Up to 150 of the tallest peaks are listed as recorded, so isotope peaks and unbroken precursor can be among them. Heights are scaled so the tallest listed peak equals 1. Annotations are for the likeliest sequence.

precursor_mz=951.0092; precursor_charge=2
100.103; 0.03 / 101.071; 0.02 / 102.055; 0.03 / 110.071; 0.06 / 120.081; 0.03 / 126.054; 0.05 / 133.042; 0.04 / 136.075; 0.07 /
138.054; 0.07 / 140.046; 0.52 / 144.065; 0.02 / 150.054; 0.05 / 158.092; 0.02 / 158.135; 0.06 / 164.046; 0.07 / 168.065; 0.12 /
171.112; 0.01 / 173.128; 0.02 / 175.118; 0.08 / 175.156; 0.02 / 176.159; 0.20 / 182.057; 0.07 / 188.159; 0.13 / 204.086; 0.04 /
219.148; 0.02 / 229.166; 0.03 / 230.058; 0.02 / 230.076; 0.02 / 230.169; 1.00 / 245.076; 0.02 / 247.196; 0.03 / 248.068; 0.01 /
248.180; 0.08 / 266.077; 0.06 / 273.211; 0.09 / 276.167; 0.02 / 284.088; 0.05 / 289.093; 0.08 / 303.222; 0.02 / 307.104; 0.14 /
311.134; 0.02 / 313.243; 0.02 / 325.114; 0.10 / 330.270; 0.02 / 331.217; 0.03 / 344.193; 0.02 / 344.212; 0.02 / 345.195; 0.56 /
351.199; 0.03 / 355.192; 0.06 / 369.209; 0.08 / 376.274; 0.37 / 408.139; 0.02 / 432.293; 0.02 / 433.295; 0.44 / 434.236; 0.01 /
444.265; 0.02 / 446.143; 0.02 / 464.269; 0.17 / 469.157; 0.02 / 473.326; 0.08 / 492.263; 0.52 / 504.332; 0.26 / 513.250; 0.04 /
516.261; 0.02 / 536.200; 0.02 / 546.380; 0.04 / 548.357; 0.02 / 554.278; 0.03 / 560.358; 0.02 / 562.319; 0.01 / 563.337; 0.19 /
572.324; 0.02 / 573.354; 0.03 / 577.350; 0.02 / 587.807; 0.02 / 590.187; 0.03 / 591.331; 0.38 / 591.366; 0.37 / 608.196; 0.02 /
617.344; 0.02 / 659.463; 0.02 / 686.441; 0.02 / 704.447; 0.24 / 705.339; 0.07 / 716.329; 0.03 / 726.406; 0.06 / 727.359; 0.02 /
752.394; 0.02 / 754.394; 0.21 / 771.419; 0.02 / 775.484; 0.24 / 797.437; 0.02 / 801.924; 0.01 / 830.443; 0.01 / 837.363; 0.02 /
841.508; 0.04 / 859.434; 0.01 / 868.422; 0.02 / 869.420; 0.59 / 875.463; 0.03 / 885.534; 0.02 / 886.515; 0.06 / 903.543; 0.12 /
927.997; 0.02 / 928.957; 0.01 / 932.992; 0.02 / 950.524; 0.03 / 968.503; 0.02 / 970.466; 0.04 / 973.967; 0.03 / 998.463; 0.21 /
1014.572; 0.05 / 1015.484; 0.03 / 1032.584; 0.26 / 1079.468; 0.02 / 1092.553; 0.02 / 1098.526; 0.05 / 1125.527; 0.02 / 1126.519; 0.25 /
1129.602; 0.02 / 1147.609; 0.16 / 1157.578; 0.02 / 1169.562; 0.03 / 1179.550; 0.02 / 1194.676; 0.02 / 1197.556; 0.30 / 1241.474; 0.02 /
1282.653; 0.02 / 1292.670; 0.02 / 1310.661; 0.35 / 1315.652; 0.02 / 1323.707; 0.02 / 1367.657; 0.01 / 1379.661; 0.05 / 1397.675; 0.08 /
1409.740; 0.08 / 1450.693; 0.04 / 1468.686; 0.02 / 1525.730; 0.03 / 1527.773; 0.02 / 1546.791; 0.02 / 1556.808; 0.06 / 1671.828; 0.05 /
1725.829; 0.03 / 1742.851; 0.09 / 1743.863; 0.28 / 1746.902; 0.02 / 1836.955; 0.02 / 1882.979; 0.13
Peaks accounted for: 101.071 is imm Q, 102.055 is imm E, 120.081 is imm F, 136.075 is imm Y, 230.169 is intact tag, 245.076 is DE internal, 345.195 is b1, 376.274 is y1, 408.139 is YDE internal, 433.295 is y2, 464.269 is a2, 492.263 is b2, 504.332 is y3, 536.200 is YDEQ internal, 563.337 is a3, 573.354 is y4-H2O, 591.331 is b3, 591.366 is y4, 686.441 is y5-H2O, 704.447 is y5, 754.394 is b4, 775.484 is y6, 869.420 is b5, 885.534 is y7-H2O, 886.515 is y7-NH3, 903.543 is y7, 970.466 is a6, 998.463 is b6, 1014.572 is y8-H2O, 1032.584 is y8, 1098.526 is a7, 1126.519 is b7, 1129.602 is y9-H2O, 1147.609 is y9, 1169.562 is a8, 1179.550 is b8-H2O, 1197.556 is b8, 1292.670 is y10-H2O, 1379.661 is b10-H2O, 1397.675 is b10, 1409.740 is y11, 1450.693 is b11-H2O, 1525.730 is b12, 1556.808 is y12
Top hit: [TMT6plex]-DFVYDEQALSAGK[TMT6plex]
Confidence: 99%
Chemical formula: C80[13C]8H135N17[15N]2O27 | Precursor error: +2.9 ppm | Share of listed intensity explained: 61% | Cleavages seen: 12 of 12 | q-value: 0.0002 | Taxon: Nematostella vectensis

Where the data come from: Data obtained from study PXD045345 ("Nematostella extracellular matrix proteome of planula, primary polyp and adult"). The material is from Nematostella vectensis. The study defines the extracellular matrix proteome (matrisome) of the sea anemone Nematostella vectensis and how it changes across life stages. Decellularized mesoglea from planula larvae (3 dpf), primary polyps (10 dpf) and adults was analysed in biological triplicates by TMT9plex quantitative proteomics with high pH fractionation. Sample conditions: material: decellularized mesoglea (extracellular matrix). The protein sample was treated with trypsin for digestion. Mass spectrometer: Q Exactive.